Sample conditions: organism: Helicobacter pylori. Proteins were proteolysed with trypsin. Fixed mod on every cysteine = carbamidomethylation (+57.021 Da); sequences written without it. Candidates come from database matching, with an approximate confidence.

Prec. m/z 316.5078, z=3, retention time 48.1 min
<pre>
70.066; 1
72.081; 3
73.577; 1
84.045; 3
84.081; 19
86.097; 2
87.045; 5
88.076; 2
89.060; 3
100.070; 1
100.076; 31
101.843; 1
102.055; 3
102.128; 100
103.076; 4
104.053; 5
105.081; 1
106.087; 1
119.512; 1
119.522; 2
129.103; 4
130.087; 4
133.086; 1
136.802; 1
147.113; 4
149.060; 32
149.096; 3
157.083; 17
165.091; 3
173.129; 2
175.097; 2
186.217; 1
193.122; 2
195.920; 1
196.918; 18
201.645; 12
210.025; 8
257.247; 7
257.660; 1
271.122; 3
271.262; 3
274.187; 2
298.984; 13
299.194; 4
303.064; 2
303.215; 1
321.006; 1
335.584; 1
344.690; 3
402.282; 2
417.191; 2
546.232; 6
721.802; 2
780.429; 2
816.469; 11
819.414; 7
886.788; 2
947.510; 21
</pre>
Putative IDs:
1. MREEVRK (0.90)
Mods: none | Error: -0.3 ppm | Explained intensity: 25% | Bond coverage: 5 of 6 | Residues whose order the peaks leave open: R2-E3
Fragment matches: y1+ at 147.113, y2+ at 303.215, y3+ at 402.282, y3++ at 201.645, y6+ at 816.469, b3+ at 417.191, b4+ at 546.232, y1-H2O+ at 129.103, y1-NH3+ at 130.087, b2-NH3+ at 271.122, precursor+ at 947.510, immonium V at 72.081, immonium E-H2O at 84.045, immonium K-NH3 at 84.081, immonium E at 102.055, immonium M at 104.053